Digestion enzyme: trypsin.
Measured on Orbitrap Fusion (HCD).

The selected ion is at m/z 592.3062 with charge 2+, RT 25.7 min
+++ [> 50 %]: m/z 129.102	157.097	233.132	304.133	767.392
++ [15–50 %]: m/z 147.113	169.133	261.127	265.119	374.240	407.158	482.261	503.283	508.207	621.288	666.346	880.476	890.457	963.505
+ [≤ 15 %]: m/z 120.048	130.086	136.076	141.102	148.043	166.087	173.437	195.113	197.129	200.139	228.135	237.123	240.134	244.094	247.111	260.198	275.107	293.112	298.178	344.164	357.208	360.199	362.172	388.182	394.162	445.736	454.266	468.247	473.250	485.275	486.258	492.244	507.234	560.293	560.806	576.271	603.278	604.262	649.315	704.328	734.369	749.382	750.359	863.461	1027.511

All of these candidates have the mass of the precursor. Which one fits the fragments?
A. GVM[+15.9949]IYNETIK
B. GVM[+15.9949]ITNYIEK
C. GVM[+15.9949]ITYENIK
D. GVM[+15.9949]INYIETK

The answer is C, GVM[+15.9949]ITYENIK. b and y ions matched in the spectrum: 7 for A, 7 for B, 10 for C and 6 for D.

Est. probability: 99%
Assigned peaks: 147.113 = y1, 260.198 = y2, 374.240 = y3, 503.283 = y4, 666.346 = y5, 767.392 = y6, 880.476 = y7, 1027.511 = y8, 157.097 = b2, 304.133 = b3, 130.086 = y1-17, 485.275 = y4-18, 486.258 = y4-17, 649.315 = y5-17, 749.382 = y6-18, 750.359 = y6-17, 863.461 = y7-17, 240.134 = b3-64, 454.266 = b5-64, 129.102 = a2, 200.139 = internal NI-28, 228.135 = internal NI, 233.132 = internal M[+15.9949]I-28, 237.123 = internal TY-28, 244.094 = internal EN, 247.111 = internal VM[+15.9949], 261.127 = internal M[+15.9949]I, 265.119 = internal TY, 293.112 = internal YE, 344.164 = internal M[+15.9949]IT-18, 362.172 = internal M[+15.9949]IT, 394.162 = internal TYE, 407.158 = internal YEN, 508.207 = internal TYEN, 136.076 = Y immonium